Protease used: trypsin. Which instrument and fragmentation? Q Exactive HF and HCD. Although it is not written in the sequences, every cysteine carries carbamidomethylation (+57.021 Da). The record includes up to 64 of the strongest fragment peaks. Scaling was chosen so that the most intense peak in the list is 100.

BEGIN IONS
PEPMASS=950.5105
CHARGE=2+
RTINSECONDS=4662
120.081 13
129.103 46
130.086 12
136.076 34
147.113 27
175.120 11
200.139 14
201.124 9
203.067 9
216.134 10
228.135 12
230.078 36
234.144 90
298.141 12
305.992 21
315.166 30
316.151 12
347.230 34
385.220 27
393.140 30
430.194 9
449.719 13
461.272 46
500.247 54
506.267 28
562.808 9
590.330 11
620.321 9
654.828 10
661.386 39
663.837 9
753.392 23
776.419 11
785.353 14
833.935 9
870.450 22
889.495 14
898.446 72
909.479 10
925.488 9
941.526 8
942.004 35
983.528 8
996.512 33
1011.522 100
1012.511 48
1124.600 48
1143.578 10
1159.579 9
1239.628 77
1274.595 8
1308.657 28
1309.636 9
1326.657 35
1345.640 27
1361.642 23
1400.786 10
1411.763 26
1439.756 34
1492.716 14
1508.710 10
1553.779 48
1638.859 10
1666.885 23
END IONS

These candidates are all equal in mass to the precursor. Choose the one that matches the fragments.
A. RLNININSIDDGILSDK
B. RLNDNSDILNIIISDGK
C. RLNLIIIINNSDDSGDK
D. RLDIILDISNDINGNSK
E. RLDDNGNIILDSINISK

Option: E; peptide: RLDDNGNIILDSINISK.

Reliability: almost certain
Fragment ions: y1 at 147.113, y2 at 234.144, y3 at 347.230, y4 at 461.272, y6 at 661.386, y7 at 776.419, y8 at 889.495, y13 at 1400.786, b3 at 385.220, b4 at 500.247, b7 at 785.353, b8 at 898.446, b8++ at 449.719, b9 at 1011.522, b9++ at 506.267, b10 at 1124.600, b10++ at 562.808, b11 at 1239.628, b11++ at 620.321, b12 at 1326.657, b12++ at 663.837, b13 at 1439.756, b14 at 1553.779, b15 at 1666.885, b15++ at 833.935, y1-H2O at 129.103, y1-NH3 at 130.086, y2-H2O at 216.134, b12-H2O at 1308.657, b12-NH3 at 1309.636, b12-H2O++ at 654.828, a9 at 983.528, a13 at 1411.763, p-NH3++ at 942.004, int. NI-CO at 200.139, int. SI at 201.124, int. DS at 203.067, int. NI at 228.135, int. DN at 230.078, int. LDS-H2O at 298.141, int. SIN at 315.166, int. LDS at 316.151, int. DSIN at 430.194